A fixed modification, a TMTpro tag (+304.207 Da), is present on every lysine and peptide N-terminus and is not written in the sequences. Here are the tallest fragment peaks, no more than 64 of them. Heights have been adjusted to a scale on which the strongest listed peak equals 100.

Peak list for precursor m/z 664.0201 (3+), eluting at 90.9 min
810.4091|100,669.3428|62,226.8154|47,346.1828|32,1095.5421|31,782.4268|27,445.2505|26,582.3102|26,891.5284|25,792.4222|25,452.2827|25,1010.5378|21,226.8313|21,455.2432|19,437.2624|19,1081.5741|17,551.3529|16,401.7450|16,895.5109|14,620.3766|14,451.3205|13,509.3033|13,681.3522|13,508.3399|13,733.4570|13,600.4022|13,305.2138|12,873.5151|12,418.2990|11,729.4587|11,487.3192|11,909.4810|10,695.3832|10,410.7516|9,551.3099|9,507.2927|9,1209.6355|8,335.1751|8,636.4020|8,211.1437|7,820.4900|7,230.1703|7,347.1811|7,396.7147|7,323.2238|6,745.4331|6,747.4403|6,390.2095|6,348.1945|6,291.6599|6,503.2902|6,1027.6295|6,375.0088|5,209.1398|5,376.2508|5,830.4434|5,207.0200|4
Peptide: FGWDVADLLSHVGGGR - 99%
Modified residues: only the fixed ones
Chemical formula: C84[13C]7H137N23[15N]2O25
Error: -0.4 ppm
Interpreted peaks:
810.4091	b4
669.3428	y7
346.1828	y4
1095.5421	b7
782.4268	y8
445.2505	y5
582.3102	y6
452.2827	b1
1010.5378	y10
1081.5741	y11
895.5109	y9
509.3033	b2
305.2138	whole tag
909.4810	b5
695.3832	b3
335.1751	y7(2+)
291.6599	y6(2+)
Another precursor seems to contribute: AMLGDVAAQVLLLQSR [z=3] - y3 390.2095, y4 503.2902, b2 507.2927, b3 620.3766, y6 729.4587, b5 792.4222, y9 1027.6295

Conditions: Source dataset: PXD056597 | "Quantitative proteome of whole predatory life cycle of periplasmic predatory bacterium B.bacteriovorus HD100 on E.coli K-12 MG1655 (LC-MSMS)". Species of origin: Bdellovibrio bacteriovorus HD100. Recorded for this sample: strain: HD100 and K-12 MG1655; material: cell pellet; genotype: wild type; medium: Ca/HEPES buffer. The enzyme used for digestion was trypsin. Instrument used: Orbitrap Fusion Lumos.